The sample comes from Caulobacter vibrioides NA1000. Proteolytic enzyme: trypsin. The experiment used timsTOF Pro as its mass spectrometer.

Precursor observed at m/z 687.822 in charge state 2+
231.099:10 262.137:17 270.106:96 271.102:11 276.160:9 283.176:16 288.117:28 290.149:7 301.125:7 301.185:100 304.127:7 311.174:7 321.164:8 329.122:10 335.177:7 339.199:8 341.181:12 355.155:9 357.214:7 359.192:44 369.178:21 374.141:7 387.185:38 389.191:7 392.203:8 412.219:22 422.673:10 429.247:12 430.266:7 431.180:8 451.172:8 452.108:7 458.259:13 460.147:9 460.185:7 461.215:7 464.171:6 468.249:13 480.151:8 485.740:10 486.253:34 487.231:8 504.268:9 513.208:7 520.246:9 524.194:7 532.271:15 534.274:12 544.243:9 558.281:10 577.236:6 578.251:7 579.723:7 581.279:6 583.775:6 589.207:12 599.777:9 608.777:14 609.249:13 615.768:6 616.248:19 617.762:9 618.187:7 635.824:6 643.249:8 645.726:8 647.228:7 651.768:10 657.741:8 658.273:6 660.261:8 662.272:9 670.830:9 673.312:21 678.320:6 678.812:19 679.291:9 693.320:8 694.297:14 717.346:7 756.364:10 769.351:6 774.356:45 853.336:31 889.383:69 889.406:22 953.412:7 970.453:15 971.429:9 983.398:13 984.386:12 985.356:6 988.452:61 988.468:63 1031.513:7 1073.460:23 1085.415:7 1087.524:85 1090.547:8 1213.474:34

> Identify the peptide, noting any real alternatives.
1) GTEVVDTDEQPGK | 99%

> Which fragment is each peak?
301.185 [y3], 270.106 [b3-H2O], 1087.524 [y10], 889.383 [y8], 988.452 [y9], 774.356 [y7], 359.192 [a4], 387.185 [b4], 486.253 [b5], 288.117 [b3], 412.219 [y4-NH3], 673.312 [y6], 369.178 [b4-H2O], 678.812 [p-H2O^2+], 283.176 [y3-H2O], 458.259 [a5], 429.247 [y4], 558.281 [y5], 599.777 [y11-H2O^2+], 971.429 [y9-NH3]

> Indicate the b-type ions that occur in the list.
b3, b4 and b5.

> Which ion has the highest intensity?
What appears at m/z 301.185 is y3, namely the last 3 residues (PGK), charge 1+.

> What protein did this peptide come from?
Acetyl-CoA acetyltransferase (CCNA_00938, A0A0H3C4Z7), residues 213 to 225.